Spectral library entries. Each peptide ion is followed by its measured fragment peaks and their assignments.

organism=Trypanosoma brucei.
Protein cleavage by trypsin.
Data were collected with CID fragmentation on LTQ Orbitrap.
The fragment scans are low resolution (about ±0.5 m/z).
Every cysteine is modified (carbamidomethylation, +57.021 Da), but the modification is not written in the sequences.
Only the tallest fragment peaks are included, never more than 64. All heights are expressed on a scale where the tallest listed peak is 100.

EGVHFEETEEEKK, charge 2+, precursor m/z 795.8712
257.2 4 y2-H2O
275.4 7 y2
386.3 4 y3-H2O
404.2 4
405.3 15 b4-H2O
406.4 7
533.3 14 y4
552.4 3 b5-H2O
653.5 22 y10^2+
654.5 6
662.5 5 y5
671.6 3
681.1 7
702.9 3
714.0 6
717.5 4
722.8 24
723.7 12
731.8 10 y12^2+
732.6 11
734.6 3
763.3 16 y6
764.1 3
764.9 5
775.6 6
777.9 58
778.6 73
785.0 3
787.1 100 p-H2O^2+
828.4 7 b7
840.2 6
852.3 4
875.4 4 y7-NH3
892.5 12 y7
911.4 3 b8-H2O
925.5 3
959.3 4
1003.5 7 y8-H2O
1004.6 5
1021.6 15 y8
1022.6 7 y8 isotope
1023.6 4
1040.3 7
1085.4 5
1130.9 4
1150.5 4 y9-H2O
1165.4 4
1168.4 30 y9
1169.3 15 y9 isotope
1170.4 15
1189.3 4
1272.1 5
1281.4 3
1298.5 24 b11-H2O
1299.5 25
1300.3 5
1305.5 4
1316.6 9 b11
1317.4 13
1408.7 5
1426.6 21 b12-H2O
1427.6 8 b12-H2O isotope
1428.6 4
1445.7 3
ID confidence: 99%

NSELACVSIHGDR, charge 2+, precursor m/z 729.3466
313.2 6 b3-H2O
314.1 6 b3-NH3
331.3 18 b3
347.3 27 y3
383.1 5
426.1 5 b4-H2O
427.2 6 b4-NH3
444.2 6 b4
472.6 5
484.3 55 y4
485.2 5 y4 isotope
497.4 7 b5-H2O
498.3 8 b5-NH3
502.4 7
508.1 9
564.3 14 y10^2+
565.0 9
597.3 34 y5
598.3 6 y5 isotope
612.2 7
617.5 5
619.8 12 y11-H2O^2+
629.0 18 y11^2+
657.2 5 b6-H2O
658.3 9 b6-NH3
666.2 17
672.5 19 y12^2+
675.5 6
677.6 5
681.6 6
683.3 5
684.4 100 y6
685.4 25 y6 isotope
697.2 11
698.3 7
699.4 15
702.6 16
703.3 5
706.0 5
707.5 6
708.5 48
711.3 13
712.1 48
720.1 10
721.0 16
756.4 5 b7-H2O
757.3 12 b7-NH3
783.4 33 y7
784.5 11 y7 isotope
844.3 9 b8-NH3
861.2 6
865.5 6
943.4 84 y8
944.4 36 y8 isotope
1014.5 82 y9
1015.5 38 y9 isotope
1094.4 8
1111.5 16 b10
1112.5 13 b10 isotope
1127.5 20 y10
1128.3 6
1266.6 5 b12-NH3
1283.4 11
1284.5 7
ID confidence: 99%

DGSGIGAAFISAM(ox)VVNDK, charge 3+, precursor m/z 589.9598
262.1 19 y2
358.2 11 y3-H2O
376.2 96 y3
377.2 11 y3 isotope
411.7 16
430.2 34 b5
440.4 56 y8^2+
475.3 35 y4
476.0 27
476.9 13
479.7 19
488.8 13 b11^2+
509.7 11
528.4 10
540.2 13
541.3 15
542.6 15
547.0 21
549.1 12
553.1 13
554.9 10
557.6 11
561.3 12
563.7 15
566.4 16
570.2 25
571.0 16
571.9 71
572.7 41
574.8 67
575.6 42
577.8 46
578.5 40
579.6 11
581.0 59
581.9 19
629.6 15
638.2 21
647.3 31 b14^2+
648.1 16
660.9 11
663.8 11
669.1 11
670.1 100 y13^2+
674.5 17
678.9 15
682.8 12
687.8 58
688.6 20
697.1 86 b15^2+
710.5 10
721.4 18 y6
736.3 10
740.5 11
744.8 26
745.5 16
754.2 39 b16^2+
755.1 28
764.8 15
792.4 12 y7
811.6 11 b17^2+
871.5 21 b10-H2O
879.4 18 y8
889.4 21 b10
ID confidence: 99%